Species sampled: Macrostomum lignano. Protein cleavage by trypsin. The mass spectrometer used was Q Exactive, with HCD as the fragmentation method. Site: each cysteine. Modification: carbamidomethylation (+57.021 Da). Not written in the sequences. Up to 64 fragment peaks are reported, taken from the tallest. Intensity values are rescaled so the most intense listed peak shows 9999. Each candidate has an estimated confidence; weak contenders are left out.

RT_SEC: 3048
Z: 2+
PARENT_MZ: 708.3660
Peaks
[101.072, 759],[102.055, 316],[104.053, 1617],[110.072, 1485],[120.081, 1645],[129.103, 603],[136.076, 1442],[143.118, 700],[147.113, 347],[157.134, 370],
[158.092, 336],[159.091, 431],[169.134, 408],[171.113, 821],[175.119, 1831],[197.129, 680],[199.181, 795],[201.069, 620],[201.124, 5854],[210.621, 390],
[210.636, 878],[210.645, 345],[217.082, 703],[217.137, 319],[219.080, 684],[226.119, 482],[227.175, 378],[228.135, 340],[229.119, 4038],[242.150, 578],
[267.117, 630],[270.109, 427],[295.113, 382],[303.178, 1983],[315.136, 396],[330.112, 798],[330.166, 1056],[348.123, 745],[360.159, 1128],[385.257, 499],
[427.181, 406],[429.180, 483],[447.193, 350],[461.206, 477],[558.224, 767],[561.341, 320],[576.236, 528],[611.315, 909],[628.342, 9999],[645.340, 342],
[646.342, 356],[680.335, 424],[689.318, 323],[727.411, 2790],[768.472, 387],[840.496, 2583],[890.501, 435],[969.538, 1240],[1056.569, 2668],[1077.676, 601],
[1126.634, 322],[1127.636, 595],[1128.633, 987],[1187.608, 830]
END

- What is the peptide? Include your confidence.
  DIMSELVPVEQR
Assignment confidence: high
Other contenders: none found

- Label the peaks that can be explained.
  101.072 [Imm-Q] | 102.055 [Imm-E] | 104.053 [Imm-M] | 158.092 [y1-NH3] | 169.134 [int VP-CO] | 175.119 [y1] | 197.129 [int VP] | 201.069 [int MS-H2O] | 201.124 [a2] | 217.082 [int SE] | 219.080 [int MS] | 229.119 [b2] | 303.178 [y2] | 330.112 [int MSE-H2O] | 330.166 [int SEL] | 348.123 [int MSE] | 360.159 [b3] | 429.180 [b4-H2O] | 447.193 [b4] | 461.206 [int IMSE] | 558.224 [b5-H2O] | 576.236 [b5] | 611.315 [y5-NH3] | 628.342 [y5] | 689.318 [b6] | 727.411 [y6] | 840.496 [y7] | 969.538 [y8] | 1056.569 [y9] | 1187.608 [y10]

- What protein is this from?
  Citrate synthase (BOX15_Mlig020621g3, A0A267GLV3), residues 39 to 50 (shared; other genes: 5).

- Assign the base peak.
  The peak at m/z 628.342 is y5: the last 5 residues (PVEQR), charge 1+.

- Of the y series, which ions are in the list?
  y1, y2, y5, y6, y7, y8, y9 and y10.

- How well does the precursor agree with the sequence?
  Theoretical m/z 708.3636; mass error +3.4 ppm.